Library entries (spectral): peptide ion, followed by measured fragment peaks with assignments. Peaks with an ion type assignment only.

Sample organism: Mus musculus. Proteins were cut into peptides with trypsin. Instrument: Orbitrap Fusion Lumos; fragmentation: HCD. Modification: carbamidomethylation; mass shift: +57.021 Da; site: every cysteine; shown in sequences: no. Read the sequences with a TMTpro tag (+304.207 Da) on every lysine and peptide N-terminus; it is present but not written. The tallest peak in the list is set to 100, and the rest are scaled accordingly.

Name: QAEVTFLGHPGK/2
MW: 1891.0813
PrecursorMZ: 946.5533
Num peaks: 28
110.071 5 imm. H
305.215 9 intact tag
405.278 4 a1
433.274 21 b1
451.321 11 y1
476.317 2 a2
504.312 7 b2
508.342 10 y2
605.396 100 y3
633.353 23 b3
704.427 3 a4
724.442 5 y4-H2O
732.422 19 b4
742.452 5 y4
799.475 13 y5
815.460 4 b5-H2O
833.470 19 b5
912.566 6 y6
952.546 4 a6
962.527 9 b6-H2O
980.540 15 b6
1059.633 6 y7
1093.621 15 b7
1150.645 22 b8
1160.675 9 y8
1287.703 18 b9
1441.766 3 b11
1459.816 3 y11
Confidence: 0.99

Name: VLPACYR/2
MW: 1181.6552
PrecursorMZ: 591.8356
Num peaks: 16
136.076 47 imm. Y
158.092 18 y1-NH3
175.119 83 y1
305.214 41 intact tag
321.155 19 y2-NH3
329.127 26 int PAC
376.288 40 a1
404.283 100 b1
481.187 24 y3-NH3
492.191 18 int PACY
517.367 89 b2
649.278 55 y5-NH3
666.303 66 y5
685.458 37 b4
779.388 59 y6
845.487 28 b5
Confidence: 0.99

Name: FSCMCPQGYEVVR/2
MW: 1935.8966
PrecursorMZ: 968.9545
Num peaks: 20
102.055 13 imm. E
136.076 19 imm. Y
158.092 19 y1-NH3
175.119 100 y1
305.214 37 intact tag
373.257 71 y3
424.287 41 a1
452.283 80 b1
502.296 29 y4
539.316 24 b2
699.344 72 b3
722.384 33 y6
830.388 54 b4
930.462 25 y8-NH3
947.493 100 y8
962.423 51 a5
990.415 82 b5
1107.527 44 y9
1238.565 30 y10
1485.631 62 y12
Confidence: 0.99

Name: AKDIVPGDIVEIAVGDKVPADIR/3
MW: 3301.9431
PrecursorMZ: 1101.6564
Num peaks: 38
175.119 16 y1
270.109 6 int PGD
271.176 3 y2-NH3
288.203 100 y2
305.214 7 intact tag
376.252 6 b1
383.193 5 int PGDI
462.294 21 b3^2+
482.260 4 int PGDIV
518.836 15 b4^2+
551.849 9 y7^2+
568.370 35 b5^2+
571.320 20 y5
611.303 5 int PGDIVE
637.873 3 y9^2+
670.388 5 y6
702.921 35 b8^2+
759.463 15 b9^2+
779.465 3 y12^2+
808.560 6 b2
808.999 12 b10^2+
873.519 25 b11^2+
923.581 24 b3
930.058 5 b12^2+
965.581 3 b13^2+
1008.670 3 a4
1036.666 17 b4
1084.618 3 y18^2+
1107.743 5 a5
1135.733 35 b5
1217.718 3 y8
1274.740 16 y9
1317.287 3 b17^2+
1373.808 8 y10
1404.832 5 b8
1444.843 10 y11
1557.922 5 y12
1686.980 4 y13
Confidence: 0.99

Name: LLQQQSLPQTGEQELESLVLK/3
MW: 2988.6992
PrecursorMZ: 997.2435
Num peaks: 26
101.070 4 imm. Q
226.119 32 int PQ
258.108 16 int EQ
305.214 15 intact tag
327.166 11 int PQT
418.299 41 b1
451.320 99 y1
513.230 18 int PQTGE
531.383 38 b2
564.405 100 y2
641.290 20 int PQTGEQ
659.440 24 b3
663.472 61 y3
776.553 14 y4
787.497 27 b4
863.589 17 y5
915.555 23 b5
974.612 8 y6-H2O
984.580 34 b6-H2O
992.629 20 y6
1002.590 53 b6
1087.675 19 a7
1097.666 51 b7-H2O
1098.654 27 b7-NH3
1105.715 8 y7
1115.675 78 b7
Confidence: 0.99

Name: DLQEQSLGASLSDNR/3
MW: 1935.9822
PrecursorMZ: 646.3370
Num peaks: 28
101.071 10 imm. Q
102.055 8 imm. E
175.119 15 y1
198.087 10 int QS-H2O
216.098 5 int QS
240.098 15 int QE-H2O
258.109 10 int QE
272.136 8 y2-NH3
289.162 53 y2
305.214 16 intact tag
420.241 35 b1
491.221 18 y4
533.326 54 b2
604.306 12 y5
633.391 6 a3
661.385 80 b3
691.338 32 y6
762.370 16 y7
790.428 38 b4
801.385 6 y8-H2O
802.371 6 y8-NH3
819.396 100 y8
918.489 11 b5
932.481 18 y9
987.507 29 b6-H2O
1005.520 13 b6
1019.512 26 y10
1147.572 5 y11
Confidence: 0.99